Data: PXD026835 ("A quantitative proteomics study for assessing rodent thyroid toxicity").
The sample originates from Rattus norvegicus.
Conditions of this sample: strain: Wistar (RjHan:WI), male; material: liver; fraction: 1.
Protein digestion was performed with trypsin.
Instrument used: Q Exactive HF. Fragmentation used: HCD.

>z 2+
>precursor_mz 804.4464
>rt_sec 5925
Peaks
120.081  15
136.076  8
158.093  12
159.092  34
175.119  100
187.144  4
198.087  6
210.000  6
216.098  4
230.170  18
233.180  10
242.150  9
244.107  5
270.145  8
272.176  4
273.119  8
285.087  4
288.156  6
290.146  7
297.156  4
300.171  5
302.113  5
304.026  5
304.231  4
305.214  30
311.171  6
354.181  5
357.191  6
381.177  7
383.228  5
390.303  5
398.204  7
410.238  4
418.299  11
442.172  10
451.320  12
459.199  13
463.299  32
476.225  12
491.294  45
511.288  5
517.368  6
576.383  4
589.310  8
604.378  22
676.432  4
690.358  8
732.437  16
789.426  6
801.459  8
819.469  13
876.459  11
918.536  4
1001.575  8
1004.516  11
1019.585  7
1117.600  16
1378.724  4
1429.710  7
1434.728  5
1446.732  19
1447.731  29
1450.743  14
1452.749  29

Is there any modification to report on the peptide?
Yes, namely a TMTpro tag on the N-terminus.

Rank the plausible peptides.
(+304.21)-WIQSVTIWDR 99%

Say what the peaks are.
y1 175.119 | y2 290.146 | y3 476.225 | y4 589.310 | y5 690.358 | y6 789.426 | y7 876.459 | y8 1004.516 | y9 1117.600 | b1 491.294 | b2 604.378 | b3 732.437 | b4 819.469 | b5 918.536 | b6 1019.585 | y1-17 158.093 | y2-17 273.119 | y3-17 459.199 | b4-18 801.459 | b6-18 1001.575 | a1 463.299 | a2 576.383 | int QS-18 198.087 | int QS 216.098 | int IQ 242.150 | int SVT-18 270.145 | int IW-28 272.176 | int SVT 288.156 | int IW 300.171 | int WD 302.113 | imm. W 159.092 | whole tag 305.214

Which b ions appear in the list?
b1, b2, b3, b4, b5 and b6.

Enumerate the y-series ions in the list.
y1, y2, y3, y4, y5, y6, y7, y8 and y9.

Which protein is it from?
Sulfotransferase 2A1 (Sult2a1, P15709), residues 64 to 73; the same sequence is also encoded elsewhere (other genes: 3).